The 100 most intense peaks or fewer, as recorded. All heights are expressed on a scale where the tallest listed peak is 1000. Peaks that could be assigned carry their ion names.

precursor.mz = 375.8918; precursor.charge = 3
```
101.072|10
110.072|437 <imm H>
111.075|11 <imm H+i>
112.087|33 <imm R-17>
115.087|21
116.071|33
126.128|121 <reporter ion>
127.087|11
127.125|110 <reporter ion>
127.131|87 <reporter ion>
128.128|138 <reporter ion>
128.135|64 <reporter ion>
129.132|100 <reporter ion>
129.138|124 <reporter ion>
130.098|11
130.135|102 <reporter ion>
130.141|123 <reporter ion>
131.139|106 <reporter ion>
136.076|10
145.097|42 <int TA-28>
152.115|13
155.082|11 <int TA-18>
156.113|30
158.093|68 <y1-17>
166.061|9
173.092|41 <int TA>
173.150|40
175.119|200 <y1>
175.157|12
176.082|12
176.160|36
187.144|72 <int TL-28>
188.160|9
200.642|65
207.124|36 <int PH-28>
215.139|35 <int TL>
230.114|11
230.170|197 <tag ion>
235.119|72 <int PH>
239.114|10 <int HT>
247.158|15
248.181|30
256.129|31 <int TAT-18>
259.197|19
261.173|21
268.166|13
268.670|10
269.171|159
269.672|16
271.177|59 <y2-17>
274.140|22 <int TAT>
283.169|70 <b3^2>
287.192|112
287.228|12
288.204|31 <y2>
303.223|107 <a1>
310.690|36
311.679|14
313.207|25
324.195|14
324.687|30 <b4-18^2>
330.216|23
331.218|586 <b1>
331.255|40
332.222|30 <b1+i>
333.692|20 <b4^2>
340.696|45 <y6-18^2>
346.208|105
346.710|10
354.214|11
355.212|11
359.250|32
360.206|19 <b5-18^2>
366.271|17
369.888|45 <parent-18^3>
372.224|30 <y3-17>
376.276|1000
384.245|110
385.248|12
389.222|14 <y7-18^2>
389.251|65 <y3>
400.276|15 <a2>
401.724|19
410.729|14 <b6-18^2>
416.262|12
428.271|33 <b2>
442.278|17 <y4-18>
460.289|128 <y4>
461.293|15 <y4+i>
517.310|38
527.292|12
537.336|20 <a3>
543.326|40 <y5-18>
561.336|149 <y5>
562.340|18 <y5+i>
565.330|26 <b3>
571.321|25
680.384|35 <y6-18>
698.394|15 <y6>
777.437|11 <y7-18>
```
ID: [TMT6plex]-TPHTATLR 0.99
PTMs: a TMT 6/10/11-plex tag on the N-terminus; Molecular formula: C46[13C]4H85N14[15N]O14; Precursor error: +2.7 ppm; Species: Mus musculus; Residues the ladder does not order: none

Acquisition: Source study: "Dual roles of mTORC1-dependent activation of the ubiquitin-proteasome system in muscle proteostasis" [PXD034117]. Sample origin: Mus musculus. Experimental condition: material: skeletal muscle. Proteolysis was carried out with trypsin. The peptides were measured on Q Exactive HF.